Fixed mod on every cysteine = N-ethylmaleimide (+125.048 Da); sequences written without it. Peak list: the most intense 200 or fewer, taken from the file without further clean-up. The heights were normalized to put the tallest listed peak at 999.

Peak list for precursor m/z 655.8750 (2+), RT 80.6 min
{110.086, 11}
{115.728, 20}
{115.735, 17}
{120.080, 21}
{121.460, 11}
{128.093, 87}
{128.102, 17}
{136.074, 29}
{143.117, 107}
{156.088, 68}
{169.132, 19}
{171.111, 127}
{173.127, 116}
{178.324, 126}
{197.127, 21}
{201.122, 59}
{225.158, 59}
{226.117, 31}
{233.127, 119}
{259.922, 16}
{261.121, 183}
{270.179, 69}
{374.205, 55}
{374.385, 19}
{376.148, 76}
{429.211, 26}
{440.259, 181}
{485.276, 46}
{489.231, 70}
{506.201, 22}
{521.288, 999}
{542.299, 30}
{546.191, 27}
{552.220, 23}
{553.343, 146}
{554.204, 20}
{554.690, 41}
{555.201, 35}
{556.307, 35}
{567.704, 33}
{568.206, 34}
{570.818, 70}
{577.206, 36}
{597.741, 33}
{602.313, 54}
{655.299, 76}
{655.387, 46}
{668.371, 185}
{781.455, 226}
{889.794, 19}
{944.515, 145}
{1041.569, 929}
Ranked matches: {"GLVPYIDLPAPR": "secure"}
Chemical formula: C62H99N15O16
Matched intensity: 74%
Bonds covered: 7 of 11
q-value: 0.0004
Precursor neutral mass: 1309.735 Da
Residues the ladder does not order: G1-L2, P9-R12
Peak labels: 440.259 [y4+], 553.343 [y5+], 668.371 [y6+], 781.455 [y7+], 944.515 [y8+], 1041.569 [y9+], 521.288 [y9++], 570.818 [y10++], 171.111 [b2+], 270.179 [b3+], 143.117 [a2+], 169.132 [int. VP-CO], 197.127 [int. VP], 233.127 [int. PY-CO], 261.121 [int. PY], 374.205 [int. PYI], 489.231 [int. PYID], 602.313 [int. PYIDL], 136.074 [imm(Y)]

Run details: The study's record names Yarrowia lipolytica and Rhodotorula toruloides. Recorded for this sample: strain: IFO0880; material: cells; method: label-free data-dependent acquisition, Orbitrap Fusion Lumos. Enzyme: trypsin. Fragmentation was carried out by HCD.